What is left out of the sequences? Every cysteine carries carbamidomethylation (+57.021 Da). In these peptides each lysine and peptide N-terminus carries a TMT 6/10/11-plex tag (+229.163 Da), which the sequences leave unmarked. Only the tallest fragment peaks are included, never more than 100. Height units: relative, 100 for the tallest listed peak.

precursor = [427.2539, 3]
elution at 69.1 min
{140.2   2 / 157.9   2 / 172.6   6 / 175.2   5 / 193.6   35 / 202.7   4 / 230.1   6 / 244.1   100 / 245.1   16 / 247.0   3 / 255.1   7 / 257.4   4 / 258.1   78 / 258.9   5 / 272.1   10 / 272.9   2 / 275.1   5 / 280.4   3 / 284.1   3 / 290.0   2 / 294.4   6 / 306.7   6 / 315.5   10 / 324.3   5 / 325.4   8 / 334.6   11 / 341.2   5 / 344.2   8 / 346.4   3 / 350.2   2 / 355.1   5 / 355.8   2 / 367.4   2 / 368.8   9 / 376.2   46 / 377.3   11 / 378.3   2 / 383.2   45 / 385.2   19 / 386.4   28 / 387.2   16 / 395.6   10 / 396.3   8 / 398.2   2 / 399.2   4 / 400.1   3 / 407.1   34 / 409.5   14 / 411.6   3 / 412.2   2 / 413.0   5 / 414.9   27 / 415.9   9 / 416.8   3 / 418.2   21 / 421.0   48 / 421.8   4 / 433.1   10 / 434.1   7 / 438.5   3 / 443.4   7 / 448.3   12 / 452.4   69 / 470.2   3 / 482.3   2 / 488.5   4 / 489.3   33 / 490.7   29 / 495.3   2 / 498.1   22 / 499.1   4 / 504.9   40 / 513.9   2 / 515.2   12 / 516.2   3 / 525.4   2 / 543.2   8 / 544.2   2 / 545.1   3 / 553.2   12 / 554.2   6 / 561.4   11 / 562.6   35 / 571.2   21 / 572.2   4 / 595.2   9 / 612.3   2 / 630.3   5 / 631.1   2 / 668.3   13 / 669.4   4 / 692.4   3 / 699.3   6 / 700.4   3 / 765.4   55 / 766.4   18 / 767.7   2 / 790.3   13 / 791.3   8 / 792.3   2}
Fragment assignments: 175.2 is y1, 272.1 is y2, 385.2 is y3, 571.2 is y4, 668.3 is y5, 334.6 is y5²⁺, 765.4 is y6, 383.2 is y6²⁺, 515.2 is b2, 258.1 is b2²⁺, 612.3 is b3, 355.1 is b4²⁺, 504.9 is b6²⁺, 553.2 is b7²⁺, 255.1 is y2-NH3, 193.6 is b1²⁺ or y3²⁺, 516.2 is b2 M+1, 572.2 is y4 M+1, 669.4 is y5 M+1, 766.4 is y6 M+1
Peptide call: REPPWLPR
Match confidence: very strong, 99%
Calculated mass: 1278.7400 Da
Precursor mass error: -0.1 ppm
Bonds covered: 6 of 7
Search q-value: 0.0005
From protein: Voltage-dependent R-type calcium channel subunit alpha-1E (Cacna1e, Q61290)
Protein's organism: Mus musculus
Neutral mass: 1278.740 Da

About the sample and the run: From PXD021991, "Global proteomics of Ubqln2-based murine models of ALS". Organisms in this study: Homo sapiens and Mus musculus. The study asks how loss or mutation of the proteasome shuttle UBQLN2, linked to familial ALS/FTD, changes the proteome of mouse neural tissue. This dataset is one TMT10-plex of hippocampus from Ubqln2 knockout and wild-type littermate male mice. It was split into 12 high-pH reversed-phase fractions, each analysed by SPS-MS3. Protease for the digest: trypsin. These are CID spectra. Expect fragment mass errors of up to 0.5 m/z.